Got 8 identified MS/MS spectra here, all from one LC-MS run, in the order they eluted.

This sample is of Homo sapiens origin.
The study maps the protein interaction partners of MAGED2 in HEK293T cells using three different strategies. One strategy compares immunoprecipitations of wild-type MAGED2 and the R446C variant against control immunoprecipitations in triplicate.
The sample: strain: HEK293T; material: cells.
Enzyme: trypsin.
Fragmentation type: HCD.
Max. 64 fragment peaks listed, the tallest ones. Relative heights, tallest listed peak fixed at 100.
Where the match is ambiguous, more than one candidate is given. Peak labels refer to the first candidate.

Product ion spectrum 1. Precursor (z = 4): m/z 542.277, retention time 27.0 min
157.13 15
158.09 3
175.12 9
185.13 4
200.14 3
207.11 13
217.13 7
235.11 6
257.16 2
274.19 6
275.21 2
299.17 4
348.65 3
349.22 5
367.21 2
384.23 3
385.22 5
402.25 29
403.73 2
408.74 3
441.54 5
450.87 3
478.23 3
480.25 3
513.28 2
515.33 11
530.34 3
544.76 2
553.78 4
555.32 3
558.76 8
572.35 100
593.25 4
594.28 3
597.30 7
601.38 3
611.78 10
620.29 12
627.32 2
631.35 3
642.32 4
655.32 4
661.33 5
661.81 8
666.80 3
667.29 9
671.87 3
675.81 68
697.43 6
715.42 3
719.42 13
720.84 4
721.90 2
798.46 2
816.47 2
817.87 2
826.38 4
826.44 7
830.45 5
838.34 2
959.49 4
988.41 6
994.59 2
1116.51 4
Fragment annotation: 175.12 y1 +R | 274.19 y2 +V | 402.25 y3 +Q | 515.33 y4 +I | 572.35 y5 +G | 719.42 y6 +F | 816.47 y7 +P | 408.74 y7++ | 721.90 y12++ | 235.11 b2 +YA | 478.23 b4 +KD | 593.25 b5 +D | 838.34 b7 +MN | 611.78 b10++ +IRD | 675.81 b11++ +Q | 450.87 b11+++ | 826.38 b14++ +PFG | 158.09 y1-NH3 | 257.16 y2-NH3 | 384.23 y3-H2O | 385.22 y3-NH3 | 555.32 y5-NH3 | 666.80 b11-H2O++ | 667.29 b11-NH3++ | 817.87 b14-NH3++ | 207.11 a2 | 200.14 internal AK | 299.17 internal GIQ | 513.28 internal IRDQ
Best candidate: YAKDDMNIRDQPFGIQVR - 99%

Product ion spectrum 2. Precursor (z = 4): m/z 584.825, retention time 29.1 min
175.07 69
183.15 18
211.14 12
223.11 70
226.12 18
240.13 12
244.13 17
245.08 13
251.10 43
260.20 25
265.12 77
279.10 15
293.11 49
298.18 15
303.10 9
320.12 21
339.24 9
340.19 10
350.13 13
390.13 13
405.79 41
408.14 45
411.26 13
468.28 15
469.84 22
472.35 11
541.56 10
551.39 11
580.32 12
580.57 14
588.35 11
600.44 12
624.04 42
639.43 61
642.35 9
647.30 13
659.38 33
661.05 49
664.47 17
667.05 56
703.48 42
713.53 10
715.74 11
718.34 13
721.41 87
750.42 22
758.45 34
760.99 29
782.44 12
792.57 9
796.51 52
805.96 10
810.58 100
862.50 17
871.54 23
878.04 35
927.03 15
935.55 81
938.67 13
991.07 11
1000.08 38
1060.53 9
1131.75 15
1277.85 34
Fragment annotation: 260.20 y2 +LK | 472.35 y4 +LV | 600.44 y5 +K | 713.53 y6 +L | 810.58 y7 +P | 405.79 y7++ | 938.67 y8 +K | 469.84 y8++ | 1277.85 y11 +PLE | 639.43 y11++ | 703.48 y12++ +K | 760.99 y13++ +D | 796.51 y14++ +A | 878.04 y15++ +Y | 935.55 y16++ +D | 624.04 y16+++ | 1000.08 y17++ +E | 667.05 y17+++ | 721.41 y18+++ +Y | 750.42 y19+++ +S | 175.07 b2 +SS | 927.03 y16-NH3++ | 991.07 y17-H2O++ | 320.12 b3-H2O | 580.32 p-H2O++++ | 580.57 p-NH3++++ | 183.15 internal PL-CO | 211.14 internal PL | 223.11 internal SY-CO | 244.13 internal DK | 245.08 internal ED | 251.10 internal SY | 265.12 internal YE-CO | 279.10 internal DY | 293.11 internal YE | 339.24 internal KPL | 340.19 internal PLE | 350.13 internal DYA | 390.13 internal YED-H2O | 408.14 internal YED | 468.28 internal KPLE | 551.39 internal PLKLV | 664.47 internal PLKLVL
Best candidate: SSYEDYADKPLEKPLKLVLK - 99%

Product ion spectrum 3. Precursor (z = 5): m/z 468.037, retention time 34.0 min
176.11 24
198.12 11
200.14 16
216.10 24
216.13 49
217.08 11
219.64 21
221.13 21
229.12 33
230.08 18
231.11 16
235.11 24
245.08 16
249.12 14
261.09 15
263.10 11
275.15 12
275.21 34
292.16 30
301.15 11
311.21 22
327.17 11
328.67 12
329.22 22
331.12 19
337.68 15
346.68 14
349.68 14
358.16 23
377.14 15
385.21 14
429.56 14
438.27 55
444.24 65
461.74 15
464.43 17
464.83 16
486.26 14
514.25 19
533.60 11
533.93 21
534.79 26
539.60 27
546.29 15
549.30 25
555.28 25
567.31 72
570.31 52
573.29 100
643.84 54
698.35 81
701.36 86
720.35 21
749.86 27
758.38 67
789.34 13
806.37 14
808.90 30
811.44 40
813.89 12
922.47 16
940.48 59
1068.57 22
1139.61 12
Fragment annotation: 275.21 y2 +KK | 438.27 y3 +Y | 219.64 y3++ | 567.31 y4 +E | 698.35 y5 +M | 349.68 y5++ | 811.44 y6 +L | 940.48 y7 +E | 1068.57 y8 +K | 534.79 y8++ | 1139.61 y9 +A | 570.31 y9++ | 643.84 y10++ +F | 429.56 y10+++ | 701.36 y11++ +D | 758.38 y12++ +N | 808.90 y13++ +T | 539.60 y13+++ | 216.13 b2 +SK | 329.22 b3 +L | 444.24 b4 +D | 573.29 b5 +E | 720.35 b6 +F | 549.30 y4-H2O | 275.15 y4-H2O++ | 922.47 y7-H2O | 461.74 y7-H2O++ | 749.86 y12-NH3++ | 198.12 b2-H2O | 311.21 b3-H2O | 555.28 b5-H2O | 464.43 p-H2O^5 | 200.14 internal AK | 216.10 internal TN | 217.08 internal DE-CO | 221.13 internal FT-CO | 229.12 internal LD | 230.08 internal ND | 231.11 internal FT-H2O | 235.11 internal DF-CO | 245.08 internal DE | 249.12 internal FT | 261.09 internal ME | 263.10 internal DF | 292.16 internal YK | 331.12 internal TND | 358.16 internal LDE | 377.14 internal NDF | 486.26 internal KLDE
Best candidate: SKLDEFTNDFAKELMEYKK - 99%

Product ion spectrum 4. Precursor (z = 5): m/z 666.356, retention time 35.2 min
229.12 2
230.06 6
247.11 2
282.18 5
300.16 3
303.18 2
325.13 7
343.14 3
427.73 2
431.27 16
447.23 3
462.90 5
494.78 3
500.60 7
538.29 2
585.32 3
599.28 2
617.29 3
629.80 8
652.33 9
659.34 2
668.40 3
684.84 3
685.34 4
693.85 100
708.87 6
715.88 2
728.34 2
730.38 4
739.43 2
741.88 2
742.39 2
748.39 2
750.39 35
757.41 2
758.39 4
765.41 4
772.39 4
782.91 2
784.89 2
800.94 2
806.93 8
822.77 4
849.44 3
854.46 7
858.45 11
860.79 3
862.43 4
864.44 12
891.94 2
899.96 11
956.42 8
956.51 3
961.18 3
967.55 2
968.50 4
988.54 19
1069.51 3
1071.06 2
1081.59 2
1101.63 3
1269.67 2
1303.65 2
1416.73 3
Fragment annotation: 431.27 y3 +QRK | 772.39 y6 +PED | 585.32 y9++ +QRL | 693.85 y11++ +GC(+57.02) | 462.90 y11+++ | 750.39 y12++ +I | 500.60 y12+++ | 806.93 y13++ +L | 538.29 y13+++ | 864.44 y14++ +D | 899.96 y15++ +A | 956.51 y16++ +L | 822.77 y21+++ | 860.79 y22+++ +N | 961.18 y25+++ +STI | 447.23 b4 | 748.39 b7 +STI | 862.43 b8 +N | 1303.65 b12 | 652.33 b12++ | 1416.73 b13 +L | 708.87 b13++ | 765.41 b14++ +L | 800.94 b15++ +A | 858.45 b16++ +D | 684.84 y11-H2O++ | 685.34 y11-NH3++ | 741.88 y12-NH3++ | 282.18 b3-H2O | 617.29 b6-H2O | 730.38 b7-H2O | 849.44 b16-H2O++ | 1269.67 b23-H2O++ | 229.12 internal DL | 247.11 internal VM(+15.99) | 300.16 internal LAD | 668.40 internal PTKDLL | 742.39 y12-NH3++ iso1
Best candidate: VTVM(+15.99)STINPTKDLLADLIGC(+57.02)QRLPEDQRK - 90%

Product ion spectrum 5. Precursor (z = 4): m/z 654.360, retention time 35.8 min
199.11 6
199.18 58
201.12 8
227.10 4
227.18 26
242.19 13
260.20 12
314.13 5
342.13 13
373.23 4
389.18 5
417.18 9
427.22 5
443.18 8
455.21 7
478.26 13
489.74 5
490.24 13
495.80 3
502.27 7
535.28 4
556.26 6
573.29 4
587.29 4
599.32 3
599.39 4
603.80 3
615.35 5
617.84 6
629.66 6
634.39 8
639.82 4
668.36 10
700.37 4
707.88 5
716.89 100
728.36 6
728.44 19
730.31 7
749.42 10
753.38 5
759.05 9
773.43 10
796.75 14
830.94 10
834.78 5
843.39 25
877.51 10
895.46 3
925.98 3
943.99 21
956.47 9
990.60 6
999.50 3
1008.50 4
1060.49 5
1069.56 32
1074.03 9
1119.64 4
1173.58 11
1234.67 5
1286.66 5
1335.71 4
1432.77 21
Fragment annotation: 260.20 y2 +IK | 634.39 y5 +FNI | 749.42 y6 +D | 877.51 y7 +K | 990.60 y8 +L | 495.80 y8++ | 1119.64 y9 +E | 1234.67 y10 +D | 617.84 y10++ | 1335.71 y11 +T | 668.36 y11++ | 1432.77 y12 +P | 716.89 y12++ | 478.26 y12+++ | 773.43 y13++ +I | 830.94 y14++ +D | 895.46 y15++ +E | 943.99 y16++ +P | 629.66 y16+++ | 1008.50 y17++ +E | 1074.03 y18++ +M | 759.05 y19+++ +K | 796.75 y20+++ +I | 227.18 b2 +II | 599.39 b5 +IKM | 728.44 b6 +E | 1069.56 b9 +PED | 535.28 b9++ | 242.19 y2-H2O | 707.88 y12-H2O++ | 999.50 y17-H2O++ | 199.18 a2 | 199.11 internal PT | 227.10 internal EP | 314.13 internal PTD | 342.13 internal PED | 373.23 internal IKM | 389.18 internal KME | 427.22 internal DIPT | 443.18 internal PTDE | 455.21 internal PEDI | 502.27 internal IKME | 556.26 internal PTDEL
Best candidate: IIIKMEPEDIPTDELKDFNIIK - 99%

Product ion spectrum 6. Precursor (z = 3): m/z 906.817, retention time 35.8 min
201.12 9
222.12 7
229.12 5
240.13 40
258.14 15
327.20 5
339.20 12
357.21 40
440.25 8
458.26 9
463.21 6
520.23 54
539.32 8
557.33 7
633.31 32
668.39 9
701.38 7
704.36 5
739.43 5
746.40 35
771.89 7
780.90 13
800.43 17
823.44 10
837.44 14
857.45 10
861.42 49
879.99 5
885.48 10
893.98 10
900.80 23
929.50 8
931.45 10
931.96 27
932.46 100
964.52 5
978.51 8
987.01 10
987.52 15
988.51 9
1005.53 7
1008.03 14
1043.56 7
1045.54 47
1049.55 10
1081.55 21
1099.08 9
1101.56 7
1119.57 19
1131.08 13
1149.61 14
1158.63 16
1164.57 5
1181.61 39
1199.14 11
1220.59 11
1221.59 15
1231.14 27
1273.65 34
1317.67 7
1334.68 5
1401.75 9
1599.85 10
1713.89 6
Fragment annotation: 463.21 y3 +C(+57.02)QR | 520.23 y4 +G | 633.31 y5 +I | 746.40 y6 +L | 861.42 y7 +D | 932.46 y8 +A | 1045.54 y9 +L | 1158.63 y10 +L | 1273.65 y11 +D | 1401.75 y12 +K | 701.38 y12++ | 1599.85 y14 +PT | 800.43 y14++ | 1713.89 y15 +N | 857.45 y15++ | 964.52 y17++ +TI | 1008.03 y18++ +S | 1081.55 y19++ +M(+15.99) | 1131.08 y20++ +V | 1181.61 y21++ +T | 1231.14 y22++ +V | 258.14 b2 +EK | 357.21 b3 +V | 458.26 b4 +T | 557.33 b5 +V | 704.36 b6 +M(+15.99) | 1005.53 b9 +STI | 1119.57 b10 +N | 1317.67 b12 +PT | 780.90 b14++ +KD | 837.44 b15++ +L | 893.98 b16++ +L | 929.50 b17++ +A | 987.01 b18++ +D | 1043.56 b19++ +L | 1049.55 y19-CH4SO++ | 1099.08 y20-CH4SO++ | 1149.61 y21-CH4SO++ | 1199.14 y22-CH4SO++ | 240.13 b2-H2O | 339.20 b3-H2O | 440.25 b4-H2O | 539.32 b5-H2O | 987.52 b9-H2O | 988.51 b9-NH3 | 1101.56 b10-H2O | 771.89 b14-H2O++ | 978.51 b18-NH3++ | 885.48 p-CH4SO+++ | 900.80 p-H2O+++ | 201.12 internal VT | 229.12 internal DL | 327.20 internal PTK | 668.39 internal PTKDLL
Best candidate: EKVTVM(+15.99)STINPTKDLLADLIGC(+57.02)QR - 99%

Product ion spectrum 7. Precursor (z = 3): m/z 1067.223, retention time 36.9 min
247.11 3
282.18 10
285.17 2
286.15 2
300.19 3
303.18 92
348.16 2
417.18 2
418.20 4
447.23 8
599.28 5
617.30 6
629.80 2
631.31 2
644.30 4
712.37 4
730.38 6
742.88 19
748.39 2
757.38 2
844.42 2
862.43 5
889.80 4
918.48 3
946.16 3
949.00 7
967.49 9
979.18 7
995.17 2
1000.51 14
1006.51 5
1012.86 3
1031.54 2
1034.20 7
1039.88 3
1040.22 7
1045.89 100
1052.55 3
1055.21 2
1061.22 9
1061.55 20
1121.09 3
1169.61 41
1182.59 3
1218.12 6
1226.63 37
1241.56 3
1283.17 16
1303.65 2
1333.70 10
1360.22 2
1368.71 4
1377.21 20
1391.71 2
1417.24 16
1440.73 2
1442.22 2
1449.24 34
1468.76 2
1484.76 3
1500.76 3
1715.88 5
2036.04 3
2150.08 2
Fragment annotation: 303.18 y2 +QR | 418.20 y3 +D | 644.30 y5 +PE | 757.38 y6 +L | 629.80 y10++ | 1484.76 y12 +LI | 742.88 y12++ | 949.00 y16++ | 1006.51 y17++ +D | 1121.09 y19++ +TK | 1169.61 y20++ +P | 1226.63 y21++ +N | 1283.17 y22++ +I | 1333.70 y23++ +T | 1377.21 y24++ +S | 967.49 y25+++ +M(+15.99) | 1000.51 y26+++ +V | 1034.20 y27+++ +T | 300.19 b3 +VTV | 447.23 b4 +M(+15.99) | 748.39 b7 +STI | 862.43 b8 +N | 1303.65 b12 | 1715.88 b16 | 1391.71 b25++ | 1449.24 b26++ +D | 285.17 y2-H2O | 286.15 y2-NH3 | 1241.56 y10-NH3 | 1218.12 y21-NH3++ | 1368.71 y24-NH3++ | 1442.22 y25-NH3++ | 282.18 b3-H2O | 617.30 b6-H2O | 730.38 b7-H2O | 844.42 b8-H2O | 1440.73 b26-NH3++ | 1045.89 p-CH4SO+++ | 1061.22 p-H2O+++ | 1061.55 p-NH3+++ | 247.11 internal VM(+15.99) | 348.16 internal TVM(+15.99)
Best candidate: VTVM(+15.99)STINPTKDLLADLIGC(+57.02)QRLPEDQR - 99%

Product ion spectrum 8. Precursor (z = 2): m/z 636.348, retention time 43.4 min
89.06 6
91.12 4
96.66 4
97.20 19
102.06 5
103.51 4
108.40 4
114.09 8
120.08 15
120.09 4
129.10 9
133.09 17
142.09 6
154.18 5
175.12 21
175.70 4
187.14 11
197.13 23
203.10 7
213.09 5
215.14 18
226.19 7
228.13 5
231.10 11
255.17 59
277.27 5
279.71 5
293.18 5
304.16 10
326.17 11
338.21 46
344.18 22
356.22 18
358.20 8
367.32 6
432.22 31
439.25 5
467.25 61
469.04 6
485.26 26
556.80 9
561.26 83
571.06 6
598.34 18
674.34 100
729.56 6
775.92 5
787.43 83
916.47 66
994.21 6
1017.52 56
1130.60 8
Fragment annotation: 175.12 y1 +R | 304.16 y2 +E | 432.22 y3 +Q | 561.26 y4 +E | 674.34 y5 +L | 787.43 y6 +L | 916.47 y7 +E | 1017.52 y8 +T | 1130.60 y9 +L | 142.09 b1 +(+42.01)-V | 255.17 b2 +L | 356.22 b3 +T | 485.26 b4 +E | 598.34 b5 +L | 556.80 y9-H2O++ | 338.21 b3-H2O | 467.25 b4-H2O | 114.09 a1 | 187.14 internal LT-CO | 197.13 internal LT-H2O | 203.10 internal TE-CO | 213.09 internal TE-H2O | 215.14 internal LT | 231.10 internal TE | 326.17 internal LTE-H2O | 344.18 internal LTE | 102.06 Imm-E
Best candidate: (+42.01)-VLTELLEQER - 99%